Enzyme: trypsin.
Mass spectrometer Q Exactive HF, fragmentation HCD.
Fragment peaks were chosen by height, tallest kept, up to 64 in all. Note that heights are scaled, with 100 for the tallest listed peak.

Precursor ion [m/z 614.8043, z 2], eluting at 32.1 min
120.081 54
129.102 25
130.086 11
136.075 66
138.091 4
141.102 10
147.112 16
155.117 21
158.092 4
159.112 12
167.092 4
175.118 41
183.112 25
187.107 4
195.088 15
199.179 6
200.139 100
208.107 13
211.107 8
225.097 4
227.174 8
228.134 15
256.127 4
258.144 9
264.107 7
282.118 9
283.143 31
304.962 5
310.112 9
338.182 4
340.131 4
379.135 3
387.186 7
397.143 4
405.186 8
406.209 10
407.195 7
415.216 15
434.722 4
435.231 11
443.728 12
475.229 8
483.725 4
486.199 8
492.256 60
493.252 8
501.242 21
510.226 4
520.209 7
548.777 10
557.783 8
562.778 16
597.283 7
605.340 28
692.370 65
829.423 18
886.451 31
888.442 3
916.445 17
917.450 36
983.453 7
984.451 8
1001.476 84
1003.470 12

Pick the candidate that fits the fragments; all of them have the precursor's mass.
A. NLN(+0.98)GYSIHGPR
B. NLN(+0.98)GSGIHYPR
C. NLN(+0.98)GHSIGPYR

NLN(+0.98)GHSIGPYR, option C. b and y ions matched to peaks: 9 for A, 10 for B and 14 for C.

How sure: 99%
Assignments: 136.08 (Imm-Y), 158.09 (y1-NH3), 167.09 (internal GH-CO), 175.12 (y1), 195.09 (internal GH), 200.14 (a2), 211.11 (b2-NH3), 225.10 (internal HS), 228.13 (b2), 258.14 (internal SIG), 264.11 (internal GHS-H2O), 282.12 (internal GHS), 310.11 (internal N(+0.98)GH), 338.18 (y2), 397.14 (internal N(+0.98)GHS), 406.21 (y7-H2O 2+), 415.22 (y7 2+), 434.72 (y8-H2O 2+), 435.23 (y3), 443.73 (y8 2+), 475.23 (y4-NH3), 492.26 (y4), 501.24 (y9 2+), 520.21 (b5-NH3), 548.78 (y10-H2O 2+), 557.78 (y10 2+), 605.34 (y5), 692.37 (y6), 829.42 (y7), 886.45 (y8), 984.45 (y9-NH3), 1001.48 (y9)